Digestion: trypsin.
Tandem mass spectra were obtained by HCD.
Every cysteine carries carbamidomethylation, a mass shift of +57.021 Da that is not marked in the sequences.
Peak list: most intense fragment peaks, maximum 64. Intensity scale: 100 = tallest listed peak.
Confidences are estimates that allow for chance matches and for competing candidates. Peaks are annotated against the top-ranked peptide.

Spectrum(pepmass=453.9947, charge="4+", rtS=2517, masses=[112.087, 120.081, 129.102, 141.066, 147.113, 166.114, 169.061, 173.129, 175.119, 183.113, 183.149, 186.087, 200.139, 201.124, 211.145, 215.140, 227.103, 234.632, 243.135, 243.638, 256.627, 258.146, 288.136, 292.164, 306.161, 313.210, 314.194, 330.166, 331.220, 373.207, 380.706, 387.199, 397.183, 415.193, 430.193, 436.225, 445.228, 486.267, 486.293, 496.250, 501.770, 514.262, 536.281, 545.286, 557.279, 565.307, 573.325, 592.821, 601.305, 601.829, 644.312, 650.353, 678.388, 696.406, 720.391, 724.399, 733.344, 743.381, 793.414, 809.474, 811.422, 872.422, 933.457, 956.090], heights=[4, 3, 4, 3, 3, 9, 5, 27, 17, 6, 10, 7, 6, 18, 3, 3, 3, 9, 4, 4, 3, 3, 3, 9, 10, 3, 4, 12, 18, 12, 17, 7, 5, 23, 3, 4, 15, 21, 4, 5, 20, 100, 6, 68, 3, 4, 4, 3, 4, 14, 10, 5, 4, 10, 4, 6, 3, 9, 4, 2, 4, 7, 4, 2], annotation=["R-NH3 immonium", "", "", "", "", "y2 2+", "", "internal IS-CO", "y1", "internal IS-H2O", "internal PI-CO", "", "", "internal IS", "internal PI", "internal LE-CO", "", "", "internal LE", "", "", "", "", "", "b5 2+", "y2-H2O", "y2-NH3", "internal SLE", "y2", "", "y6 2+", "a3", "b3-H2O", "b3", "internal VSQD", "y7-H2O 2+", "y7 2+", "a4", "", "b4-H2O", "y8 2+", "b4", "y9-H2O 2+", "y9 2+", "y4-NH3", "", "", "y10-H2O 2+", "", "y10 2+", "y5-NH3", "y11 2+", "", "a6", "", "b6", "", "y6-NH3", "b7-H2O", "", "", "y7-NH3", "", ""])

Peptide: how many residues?
15 amino acid residues.

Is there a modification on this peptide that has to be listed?
Negative.

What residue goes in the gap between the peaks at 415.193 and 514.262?
The peaks are 99.069 apart, matching valine (V) with residue mass 99.068.

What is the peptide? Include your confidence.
{"EREVPISLEVSQDRR": "firm"}

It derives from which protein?
Synemin (SYNM, O15061), residues 574 to 588.

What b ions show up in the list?
b3, b4, b5 and b6.

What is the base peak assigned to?
Ion: b4. m/z: 514.262. Corresponds to the first 4 residues (EREV), charge 1+.

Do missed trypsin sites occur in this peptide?
Yes, 2: after R2 and R14.